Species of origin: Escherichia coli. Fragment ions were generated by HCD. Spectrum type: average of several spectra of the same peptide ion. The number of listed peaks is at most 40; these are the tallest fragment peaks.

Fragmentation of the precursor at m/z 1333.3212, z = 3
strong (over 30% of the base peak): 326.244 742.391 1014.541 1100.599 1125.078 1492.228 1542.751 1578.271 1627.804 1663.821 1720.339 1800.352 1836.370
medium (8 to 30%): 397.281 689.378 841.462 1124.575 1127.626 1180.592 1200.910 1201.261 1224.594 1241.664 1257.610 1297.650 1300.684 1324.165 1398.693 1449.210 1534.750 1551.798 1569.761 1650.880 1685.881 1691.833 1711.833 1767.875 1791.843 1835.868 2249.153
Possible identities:
  IIVAC(+57.02)GGAVATSTMAAEEIKELC(+57.02)QN(+0.98)HN(+0.98)IPVELIQC(+57.02)R - 85%
Cleavages seen: 8 of 35
Protein match: PTS system galactitol-specific EIIB component (gatB, P37188)
Position in protein: 5-40
Organism: Escherichia coli
Residues whose order the peaks leave open: I1-V3, C5-A8, A10-N27, P29-E31, I33-R36
Fragment annotation: 689.378 is y5, 1014.541 is y8, 1127.626 is y9, 326.244 is b3, 397.281 is b4, 742.391 is b8, 841.462 is b9, 1711.833 is b32²⁺, 1124.575 is y18-H2O²⁺, 1125.078 is y18-H2O²⁺ isotope